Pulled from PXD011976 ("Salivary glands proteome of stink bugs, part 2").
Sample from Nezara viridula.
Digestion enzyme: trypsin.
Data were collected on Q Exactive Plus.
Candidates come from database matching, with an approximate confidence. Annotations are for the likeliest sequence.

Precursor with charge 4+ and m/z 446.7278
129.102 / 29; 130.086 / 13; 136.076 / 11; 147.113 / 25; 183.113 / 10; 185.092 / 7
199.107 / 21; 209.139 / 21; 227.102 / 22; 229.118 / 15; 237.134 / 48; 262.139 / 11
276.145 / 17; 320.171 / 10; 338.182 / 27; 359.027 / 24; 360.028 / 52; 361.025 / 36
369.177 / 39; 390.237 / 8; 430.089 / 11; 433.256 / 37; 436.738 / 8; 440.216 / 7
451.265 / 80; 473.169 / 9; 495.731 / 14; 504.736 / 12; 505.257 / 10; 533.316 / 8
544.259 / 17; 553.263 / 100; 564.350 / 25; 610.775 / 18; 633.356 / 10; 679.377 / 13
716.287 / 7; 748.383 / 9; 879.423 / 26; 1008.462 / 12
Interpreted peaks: y1 = 147.113 | y2 = 262.139 | y3 = 390.237 | y4 = 505.257 | y5 = 633.356 | y6 = 748.383 | y7 = 879.423 | y7++ = 440.216 | y8 = 1008.462 | y8++ = 504.736 | y9++ = 553.263 | y9+++ = 369.177 | y10++ = 610.775 | b2 = 237.134 | b3 = 338.182 | b4 = 451.265 | b5 = 564.350 | b6 = 679.377 | y1-H2O = 129.102 | y1-NH3 = 130.086 | y8-H2O++ = 495.731 | y9-H2O++ = 544.259 | b3-H2O = 320.171 | b4-H2O = 433.256 | a2 = 209.139 | internal PE-CO = 199.107 | internal PE = 227.102 | internal LD = 229.118 | internal DPEM = 473.169 | internal PEMDKD = 716.287
Sequences that fit: {"HVTLLDPEMDKDKDK": "almost certain"}
PTMs: none | Molecular formula: C76H126N20O27S | Share of listed intensity explained: 79% | Cleavages seen: 13 of 14 | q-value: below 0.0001 | Protein: Staphylococcal nuclease domain-containing protein 1 (NEZAVI_LOCUS5186, A0A9P0EE14) | Protein positions: 830-844 | Taxon: Nezara viridula | Precursor neutral mass: 1782.882 Da